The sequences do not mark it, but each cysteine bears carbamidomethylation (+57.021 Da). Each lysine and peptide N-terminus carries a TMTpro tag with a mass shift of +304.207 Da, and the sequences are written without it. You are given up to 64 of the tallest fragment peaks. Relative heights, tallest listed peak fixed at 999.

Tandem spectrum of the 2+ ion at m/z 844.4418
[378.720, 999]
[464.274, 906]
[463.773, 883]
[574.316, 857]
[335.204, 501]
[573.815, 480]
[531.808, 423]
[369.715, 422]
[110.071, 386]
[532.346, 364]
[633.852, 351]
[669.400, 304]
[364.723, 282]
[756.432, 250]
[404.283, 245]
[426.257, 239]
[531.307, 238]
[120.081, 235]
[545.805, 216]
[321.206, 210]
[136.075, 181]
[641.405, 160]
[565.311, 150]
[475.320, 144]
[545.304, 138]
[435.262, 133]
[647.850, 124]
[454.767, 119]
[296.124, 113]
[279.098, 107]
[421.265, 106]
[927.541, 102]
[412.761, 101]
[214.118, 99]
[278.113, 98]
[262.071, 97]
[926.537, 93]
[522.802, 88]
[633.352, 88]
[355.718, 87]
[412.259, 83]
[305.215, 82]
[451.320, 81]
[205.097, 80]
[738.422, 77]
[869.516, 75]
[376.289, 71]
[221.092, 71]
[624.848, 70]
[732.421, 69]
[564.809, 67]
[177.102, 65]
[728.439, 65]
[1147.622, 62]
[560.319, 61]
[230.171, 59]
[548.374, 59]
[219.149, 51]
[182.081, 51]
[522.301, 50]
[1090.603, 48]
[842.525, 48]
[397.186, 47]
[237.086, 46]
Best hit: VAGHSLGYGFVNY 99%
PTMs: only the fixed ones
Monoisotopic mass: 1686.8690 Da
Precursor error: +0.0 ppm
Matched intensity: 49%
Measured neutral mass: 1686.869 Da
Termini: one end was not made by the enzyme
Stretches of unproven order: F10-V11
Labelled peaks: 464.274 is b7^2+ isotope, 463.773 is b7^2+, 573.815 is b9^2+, 110.071 is immonium H, 532.346 is b3, 669.400 is b4, 756.432 is b5, 404.283 is b1, 426.257 is b6-H2O^2+, 120.081 is immonium F, 136.075 is immonium Y, 641.405 is a4, 475.320 is b2, 545.304 is b8^2+, 435.262 is b6^2+, 454.767 is b7-H2O^2+, 296.124 is y2, 279.098 is y2-NH3, 927.541 is b7 isotope, 278.113 is y2-H2O, 926.537 is b7, 305.215 is whole tag, 738.422 is b5-H2O, 869.516 is b6, 376.289 is a1, 564.809 is b9-H2O^2+, 728.439 is a5, 182.081 is y1

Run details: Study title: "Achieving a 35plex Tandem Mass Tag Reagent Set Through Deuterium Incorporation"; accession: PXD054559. The sample analysed here came from Homo sapiens. Enzymatic digestion was performed using trypsin. Spectra were acquired by HCD fragmentation.